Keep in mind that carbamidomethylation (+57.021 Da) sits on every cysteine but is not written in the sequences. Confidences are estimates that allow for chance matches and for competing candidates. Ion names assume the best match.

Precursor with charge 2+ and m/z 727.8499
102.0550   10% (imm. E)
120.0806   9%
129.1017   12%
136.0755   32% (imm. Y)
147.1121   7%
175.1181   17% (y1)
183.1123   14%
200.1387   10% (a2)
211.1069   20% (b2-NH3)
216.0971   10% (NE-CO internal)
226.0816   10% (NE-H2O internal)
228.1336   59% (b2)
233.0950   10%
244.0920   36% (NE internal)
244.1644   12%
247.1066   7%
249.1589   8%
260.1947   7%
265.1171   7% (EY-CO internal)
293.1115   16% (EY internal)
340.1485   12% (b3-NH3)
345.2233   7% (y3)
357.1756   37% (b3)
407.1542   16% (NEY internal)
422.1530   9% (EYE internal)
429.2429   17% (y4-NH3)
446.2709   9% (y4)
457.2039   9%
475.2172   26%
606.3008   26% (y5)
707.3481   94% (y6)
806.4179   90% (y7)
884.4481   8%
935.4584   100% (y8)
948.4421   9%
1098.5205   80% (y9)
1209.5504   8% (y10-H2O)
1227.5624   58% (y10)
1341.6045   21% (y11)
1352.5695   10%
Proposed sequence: INEYEVTCTGLR
Est. probability: 99%
Precursor error: -1.3 ppm
Matched intensity: 85%
Cleavages seen: 10 of 11
Precursor neutral mass: 1453.685 Da

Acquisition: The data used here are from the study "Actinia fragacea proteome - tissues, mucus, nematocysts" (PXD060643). Sample organism: Actinia fragacea. Recorded for this sample: material: nematocysts; extract: SDT buffer protein extract, trypsin digest. Digestion: trypsin. Data were collected on Q Exactive HF.